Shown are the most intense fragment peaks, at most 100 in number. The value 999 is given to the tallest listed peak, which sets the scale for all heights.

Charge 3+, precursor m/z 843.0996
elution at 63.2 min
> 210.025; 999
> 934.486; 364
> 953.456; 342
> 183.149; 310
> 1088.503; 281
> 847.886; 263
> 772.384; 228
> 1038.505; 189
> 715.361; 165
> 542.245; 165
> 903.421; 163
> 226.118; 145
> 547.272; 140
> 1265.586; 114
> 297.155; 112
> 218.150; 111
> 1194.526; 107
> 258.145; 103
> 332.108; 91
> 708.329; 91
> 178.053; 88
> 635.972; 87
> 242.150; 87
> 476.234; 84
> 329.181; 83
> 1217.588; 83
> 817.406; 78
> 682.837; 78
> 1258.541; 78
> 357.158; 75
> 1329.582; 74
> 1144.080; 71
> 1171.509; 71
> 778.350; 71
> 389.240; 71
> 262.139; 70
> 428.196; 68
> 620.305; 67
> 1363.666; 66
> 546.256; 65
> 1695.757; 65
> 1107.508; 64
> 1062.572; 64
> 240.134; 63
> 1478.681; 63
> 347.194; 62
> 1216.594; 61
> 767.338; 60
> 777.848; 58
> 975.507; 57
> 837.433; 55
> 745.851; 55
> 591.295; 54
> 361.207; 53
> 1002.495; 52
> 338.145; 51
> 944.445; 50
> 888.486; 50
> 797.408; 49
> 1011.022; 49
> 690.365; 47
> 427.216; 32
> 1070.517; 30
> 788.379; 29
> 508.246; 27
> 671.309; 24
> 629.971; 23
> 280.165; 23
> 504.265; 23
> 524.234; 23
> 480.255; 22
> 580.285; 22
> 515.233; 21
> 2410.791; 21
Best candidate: IQEHAEKIQEQMKPFVSDIEK (confidence 0.90)
Modified residues: none
Elemental formula: C111H179N29O36S
Matched intensity: 14%
Backbone bonds with an ion: 10 of 20
Protein match: Type-4 ice-structuring protein LS-12 (AFP4, B5XDA4)
Organism: Salmo salar
Peak assignments: y3 389.24 | y4 504.27 | y5 591.30 | y6 690.37 | y7 837.43 | y8 934.49 | y9 1062.57 | b2 242.15 | b4 508.25 | b6 708.33 | b13++ 797.41 | y2-H2O 258.15 | a4 480.26

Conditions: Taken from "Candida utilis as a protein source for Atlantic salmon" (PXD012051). The sample is from Salmo salar. Sample conditions: material: blood plasma. Proteins were digested with trypsin. The mass spectrometer used for acquisition was Q Exactive.